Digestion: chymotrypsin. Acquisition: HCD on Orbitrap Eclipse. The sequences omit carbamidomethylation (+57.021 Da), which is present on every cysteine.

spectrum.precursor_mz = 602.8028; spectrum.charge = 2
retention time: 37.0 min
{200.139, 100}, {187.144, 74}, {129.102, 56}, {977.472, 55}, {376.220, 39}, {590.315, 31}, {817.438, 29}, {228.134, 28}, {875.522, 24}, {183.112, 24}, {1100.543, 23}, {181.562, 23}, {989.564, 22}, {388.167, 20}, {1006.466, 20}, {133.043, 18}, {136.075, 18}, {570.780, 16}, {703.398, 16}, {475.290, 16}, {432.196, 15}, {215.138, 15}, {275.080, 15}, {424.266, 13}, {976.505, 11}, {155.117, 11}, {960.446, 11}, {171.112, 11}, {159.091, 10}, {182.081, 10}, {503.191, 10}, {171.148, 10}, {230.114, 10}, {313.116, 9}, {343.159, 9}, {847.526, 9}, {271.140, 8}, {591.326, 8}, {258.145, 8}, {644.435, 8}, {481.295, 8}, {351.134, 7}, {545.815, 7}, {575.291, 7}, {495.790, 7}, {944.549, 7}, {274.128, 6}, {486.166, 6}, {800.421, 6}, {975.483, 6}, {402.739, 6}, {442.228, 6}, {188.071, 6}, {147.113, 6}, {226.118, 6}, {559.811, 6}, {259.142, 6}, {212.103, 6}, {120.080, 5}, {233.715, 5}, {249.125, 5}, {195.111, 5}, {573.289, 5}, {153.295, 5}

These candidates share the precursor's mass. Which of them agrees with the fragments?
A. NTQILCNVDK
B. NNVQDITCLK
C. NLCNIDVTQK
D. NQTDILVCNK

C: NLCNIDVTQK. Count the b and y ions that match: 1 for A, 2 for B, 9 for C and 1 for D.

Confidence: 99%
Ions assigned: 200.139 = a2 | 129.102 = y1-H2O | 977.472 = y8 | 376.220 = y3 | 590.315 = y5 | 817.438 = y7 | 228.134 = b2 | 388.167 = b3 | 133.043 = imm C(cam) | 703.398 = y6 | 475.290 = y4 | 960.446 = y8-NH3 | 503.191 = CNID internal | 343.159 = NID internal | 258.145 = y2-NH3 | 800.421 = y7-NH3 | 442.228 = NIDV internal | 147.113 = y1 | 573.289 = y5-NH3